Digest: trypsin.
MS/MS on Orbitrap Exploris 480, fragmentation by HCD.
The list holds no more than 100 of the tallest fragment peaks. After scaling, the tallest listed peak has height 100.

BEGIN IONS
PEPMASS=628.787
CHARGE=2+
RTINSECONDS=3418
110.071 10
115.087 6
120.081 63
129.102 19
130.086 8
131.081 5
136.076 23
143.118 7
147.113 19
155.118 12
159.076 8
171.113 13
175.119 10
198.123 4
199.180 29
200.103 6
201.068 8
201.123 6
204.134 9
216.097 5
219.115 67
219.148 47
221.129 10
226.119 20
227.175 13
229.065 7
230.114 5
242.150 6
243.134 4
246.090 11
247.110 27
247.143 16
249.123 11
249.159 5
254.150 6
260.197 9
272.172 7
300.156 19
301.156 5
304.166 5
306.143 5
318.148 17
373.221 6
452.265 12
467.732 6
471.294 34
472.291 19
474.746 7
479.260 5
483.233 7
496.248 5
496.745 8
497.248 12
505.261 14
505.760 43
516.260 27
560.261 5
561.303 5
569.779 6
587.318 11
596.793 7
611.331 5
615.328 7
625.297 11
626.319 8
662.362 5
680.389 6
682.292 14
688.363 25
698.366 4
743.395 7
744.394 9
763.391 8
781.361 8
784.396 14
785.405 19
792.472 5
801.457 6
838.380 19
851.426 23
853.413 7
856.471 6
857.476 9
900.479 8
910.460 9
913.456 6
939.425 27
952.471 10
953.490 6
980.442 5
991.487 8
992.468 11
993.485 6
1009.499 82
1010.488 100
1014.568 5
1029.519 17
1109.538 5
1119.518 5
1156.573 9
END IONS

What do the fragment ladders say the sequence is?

Precursor at m/z 628.787 and 2+, hence neutral mass 1255.559 Da.

Reading from the C-terminal end, the y series starts at water plus a proton (19.018):
y1 147.113: +128.095 = K
y2 260.197: +113.084 = L/I
y(n) 682.292: +422.095 = a gap that this step does not resolve
y(n) 781.361: +99.069 = V
y(n) 838.380: +57.019 = G
y(n) 939.425: +101.045 = T
y(n) 1109.538: +170.113 = a gap (could be A + V, or G + L/I, in either order)
From the last y ion to the intact peptide (MH+): 147.03 = M(+15.99)

From a start of one proton (1.007), the b ions read from the N-terminal end:
b2 247.110: +246.103 = a gap (could be M(+15.99) + V, in either order)
b3 318.148: +71.038 = A

Across the two ladders, b 247.110 to the complement of y 1109.538: 99.07 = V

Reading, N- to C-terminus: M(ox)VATGV<422.095>LK (unresolved stretches are given as masses). L stands for leucine or isoleucine, which have the same mass.

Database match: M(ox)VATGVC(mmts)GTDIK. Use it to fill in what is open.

- C(mmts)GTD: calculated 422.093, observed 422.095
Peptide mass: 1255.561 Da (calculated).

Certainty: 0.99
Marked peaks: 147.113 y1 | 260.197 y2 | 682.292 y6 | 781.361 y7 | 838.380 y8 | 939.425 y9 | 1109.538 y11 | 247.110 b2 | 318.148 b3 | 129.102 y1-H2O | 130.086 y1-NH3 | 254.150 b3-CH4SO | 219.115 a2 | 596.793 prec-CH4SO++
Likely co-fragmented peptide: VAEVLQVPPM(ox)R [z=2] - 171.113 b2 | 175.119 y1 | 300.156 b3 | 516.260 y4 | 615.328 y5 | 856.471 y7